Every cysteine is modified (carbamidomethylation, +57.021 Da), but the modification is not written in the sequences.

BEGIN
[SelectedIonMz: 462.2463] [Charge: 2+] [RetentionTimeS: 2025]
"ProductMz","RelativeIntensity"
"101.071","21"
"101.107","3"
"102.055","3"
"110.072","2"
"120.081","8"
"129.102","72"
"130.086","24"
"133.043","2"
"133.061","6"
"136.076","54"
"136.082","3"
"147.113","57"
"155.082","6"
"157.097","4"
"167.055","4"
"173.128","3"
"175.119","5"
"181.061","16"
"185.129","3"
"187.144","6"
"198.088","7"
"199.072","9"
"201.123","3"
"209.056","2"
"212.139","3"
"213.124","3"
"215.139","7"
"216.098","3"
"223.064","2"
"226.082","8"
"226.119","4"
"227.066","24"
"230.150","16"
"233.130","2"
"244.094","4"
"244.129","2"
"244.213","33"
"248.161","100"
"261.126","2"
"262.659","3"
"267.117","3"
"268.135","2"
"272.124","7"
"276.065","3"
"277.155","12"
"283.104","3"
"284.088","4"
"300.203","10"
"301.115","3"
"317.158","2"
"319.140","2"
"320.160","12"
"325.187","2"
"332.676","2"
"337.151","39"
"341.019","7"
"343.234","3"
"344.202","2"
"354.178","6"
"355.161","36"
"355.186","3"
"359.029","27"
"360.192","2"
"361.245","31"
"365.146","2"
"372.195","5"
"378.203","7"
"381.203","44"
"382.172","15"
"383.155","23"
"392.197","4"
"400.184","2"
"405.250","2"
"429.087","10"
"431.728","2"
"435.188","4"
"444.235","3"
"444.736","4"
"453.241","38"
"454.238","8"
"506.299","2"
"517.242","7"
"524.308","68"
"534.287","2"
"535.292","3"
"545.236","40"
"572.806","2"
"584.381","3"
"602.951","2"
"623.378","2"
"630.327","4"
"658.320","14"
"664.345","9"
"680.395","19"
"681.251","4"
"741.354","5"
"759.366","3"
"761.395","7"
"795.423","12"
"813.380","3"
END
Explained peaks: 147.113 y1+; 248.161 y2+; 361.245 y3+; 524.308 y4+; 262.659 y4++; 623.378 y5+; 680.395 y6+; 795.423 y7+; 244.094 b2+; 301.115 b3+; 400.184 b4+; 129.102 y1-H2O+; 130.086 y1-NH3+; 230.150 y2-H2O+; 343.234 y3-H2O+; 506.299 y4-H2O+; 226.082 b2-H2O+; 227.066 b2-NH3+; 283.104 b3-H2O+; 284.088 b3-NH3+; 382.172 b4-H2O+; 383.155 b4-NH3+; 545.236 b5-H2O+; 658.320 b6-H2O+; 759.366 b7-H2O+; 101.071 a1+; 216.098 a2+; 453.241 precursor-H2O++; 157.097 internal GV; 187.144 internal IT-CO; 215.139 internal IT; 272.124 internal DGV; 277.155 internal YI; 320.160 internal GVY; 360.192 internal YIT-H2O; 378.203 internal YIT; 435.188 internal DGVY; 101.107 immonium K; 136.076 immonium Y
Possible sequences:
1. QDGVYITK	0.99
Chemical formula: C41H66N10O14
Explained intensity: 64%
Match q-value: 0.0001
Residues the ladder does not order: none

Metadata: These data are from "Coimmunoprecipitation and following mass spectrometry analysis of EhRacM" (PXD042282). Source organism: Entamoeba histolytica HM-1:IMSS. Sample details: strain: HM-1:IMSS; material: trophozoites; genotype: empty vector (pEhEx-HA mock); treatment: DSP crosslinking; medium: BIS medium; extract: anti-HA co-immunoprecipitation eluate. Proteolysis was carried out with trypsin. What were the spectra measured on? Orbitrap Fusion Lumos.